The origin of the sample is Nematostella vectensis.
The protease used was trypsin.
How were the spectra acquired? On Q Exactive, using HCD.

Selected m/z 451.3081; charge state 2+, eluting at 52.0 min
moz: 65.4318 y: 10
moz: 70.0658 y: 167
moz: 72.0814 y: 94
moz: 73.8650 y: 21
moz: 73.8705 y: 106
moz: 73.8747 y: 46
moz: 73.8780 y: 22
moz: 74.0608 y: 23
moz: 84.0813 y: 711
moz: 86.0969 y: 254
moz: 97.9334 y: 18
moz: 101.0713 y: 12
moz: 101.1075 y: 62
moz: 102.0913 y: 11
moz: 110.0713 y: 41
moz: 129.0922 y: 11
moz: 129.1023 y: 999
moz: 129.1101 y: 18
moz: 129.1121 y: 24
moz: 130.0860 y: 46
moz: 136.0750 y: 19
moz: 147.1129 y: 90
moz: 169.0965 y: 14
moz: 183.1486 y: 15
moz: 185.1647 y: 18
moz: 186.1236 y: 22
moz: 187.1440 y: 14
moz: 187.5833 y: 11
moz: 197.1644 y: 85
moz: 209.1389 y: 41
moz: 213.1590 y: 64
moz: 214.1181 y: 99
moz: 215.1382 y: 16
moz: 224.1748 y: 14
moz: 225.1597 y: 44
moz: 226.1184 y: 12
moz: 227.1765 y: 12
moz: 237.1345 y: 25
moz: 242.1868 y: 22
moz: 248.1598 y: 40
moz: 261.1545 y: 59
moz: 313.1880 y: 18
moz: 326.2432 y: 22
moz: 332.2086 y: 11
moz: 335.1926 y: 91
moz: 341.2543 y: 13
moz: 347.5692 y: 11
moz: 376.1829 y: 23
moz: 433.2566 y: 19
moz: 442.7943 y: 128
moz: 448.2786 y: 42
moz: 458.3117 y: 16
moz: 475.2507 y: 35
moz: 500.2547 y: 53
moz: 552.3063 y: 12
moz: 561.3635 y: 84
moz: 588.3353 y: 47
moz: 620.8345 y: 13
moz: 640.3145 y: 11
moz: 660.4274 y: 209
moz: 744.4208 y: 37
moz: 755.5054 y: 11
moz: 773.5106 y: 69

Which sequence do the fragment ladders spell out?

Taking the precursor at m/z 451.3081 with its charge of 2+, we get a neutral mass of 900.602 Da.

Series: y; read from: C-terminus; start: water plus a proton (19.018):
y1 147.1129: +128.0951 = K
y2 248.1598: +101.0469 = T
y3 335.1926: +87.0328 = S
y4 448.2786: +113.0860 = L/I
y5 561.3635: +113.0849 = L/I
y6 660.4274: +99.0639 = V
y7 773.5106: +113.0832 = L/I
Remainder from the last y ion to MH+: 128.10 = K

Here is the b series, read from the N-terminus and starting from a proton (1.007):
b2 242.1868: +241.1795 = tentatively K + L/I, order unknown
b3 341.2543: +99.0675 = V
b 755.5054: +414.2511 = residues left unassigned
Step from the final b ion to the whole peptide (MH+ - H2O): 128.09 = K

The peptide KLVLLSTK is the match, with a theoretical mass of 900.601 Da. Telling L from I takes more than these masses.

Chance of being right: 0.99
Assignments: [(72.0814, "V immonium"), (74.0608, "T immonium"), (84.0813, "K-NH3 immonium"), (86.0969, "L/I immonium"), (101.1075, "a1"), (129.1023, "y1-H2O"), (130.0860, "y1-NH3"), (147.1129, "y1"), (224.1748, "b2-H2O"), (225.1597, "b2-NH3"), (242.1868, "b2"), (248.1598, "y2"), (326.2432, "internal-LVL"), (335.1926, "y3"), (341.2543, "b3"), (442.7943, "prec-NH3^2+"), (448.2786, "y4"), (561.3635, "y5"), (660.4274, "y6"), (755.5054, "b7"), (773.5106, "y7")]